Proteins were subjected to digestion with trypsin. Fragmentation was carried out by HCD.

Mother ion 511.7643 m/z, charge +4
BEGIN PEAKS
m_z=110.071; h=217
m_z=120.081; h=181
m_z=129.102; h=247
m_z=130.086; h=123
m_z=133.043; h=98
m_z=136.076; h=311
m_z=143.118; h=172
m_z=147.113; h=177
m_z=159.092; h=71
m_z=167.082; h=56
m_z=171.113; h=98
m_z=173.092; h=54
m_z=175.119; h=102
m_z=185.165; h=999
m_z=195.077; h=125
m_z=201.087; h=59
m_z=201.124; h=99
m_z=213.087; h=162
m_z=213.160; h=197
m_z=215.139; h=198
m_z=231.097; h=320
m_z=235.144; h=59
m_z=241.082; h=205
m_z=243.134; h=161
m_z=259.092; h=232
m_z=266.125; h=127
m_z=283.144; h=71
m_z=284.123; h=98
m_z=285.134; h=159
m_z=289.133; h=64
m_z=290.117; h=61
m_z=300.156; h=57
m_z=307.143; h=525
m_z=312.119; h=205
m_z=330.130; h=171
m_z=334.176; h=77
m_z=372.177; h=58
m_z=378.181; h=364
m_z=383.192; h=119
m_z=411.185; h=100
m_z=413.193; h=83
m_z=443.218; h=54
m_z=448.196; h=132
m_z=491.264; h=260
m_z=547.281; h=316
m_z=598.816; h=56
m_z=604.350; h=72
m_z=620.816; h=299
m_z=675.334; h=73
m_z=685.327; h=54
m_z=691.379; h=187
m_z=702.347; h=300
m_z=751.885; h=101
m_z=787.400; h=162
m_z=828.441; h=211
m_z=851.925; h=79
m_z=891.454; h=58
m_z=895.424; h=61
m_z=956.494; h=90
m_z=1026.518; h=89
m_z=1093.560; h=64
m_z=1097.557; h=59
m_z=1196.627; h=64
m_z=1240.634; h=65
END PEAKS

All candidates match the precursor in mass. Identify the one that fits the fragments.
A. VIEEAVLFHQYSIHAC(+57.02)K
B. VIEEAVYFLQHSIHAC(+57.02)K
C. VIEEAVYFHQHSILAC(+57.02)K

C
Matched b and y ions by option: 8 for A, 12 for B and 17 for C.

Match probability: 0.99
Peak annotations: {"a2": 185.17, "y2": 307.14, "y3": 378.18, "internal-EE-CO": 231.10, "y9++": 547.28, "imm. Y": 136.08, "y11++": 702.35, "y10++": 620.82, "y4": 491.26, "y1-H2O": 129.10, "internal-EE": 259.09, "imm. H": 110.07, "y7": 828.44, "internal-EEA-H2O": 312.12, "internal-EE-H2O": 241.08, "internal-IE-CO": 215.14, "b2": 213.16, "y6": 691.38, "imm. F": 120.08, "y1": 147.11, "internal-AV-CO": 143.12, "internal-EEA": 330.13, "y13++": 787.40, "internal-IE": 243.13, "internal-FH": 285.13, "internal-YFH": 448.20, "internal-HQ": 266.13, "y1-NH3": 130.09, "y12++": 751.89, "internal-SI": 201.12, "internal-AV": 171.11, "imm. C(cam)": 133.04, "y8": 956.49, "internal-FHQ": 413.19, "y14++": 851.93, "internal-AVY": 334.18, "y5": 604.35, "y10": 1240.63, "y9": 1093.56, "y2-H2O": 289.13, "y2-NH3": 290.12, "internal-EA": 201.09, "internal-IEE": 372.18, "internal-EAV": 300.16, "internal-EA-CO": 173.09}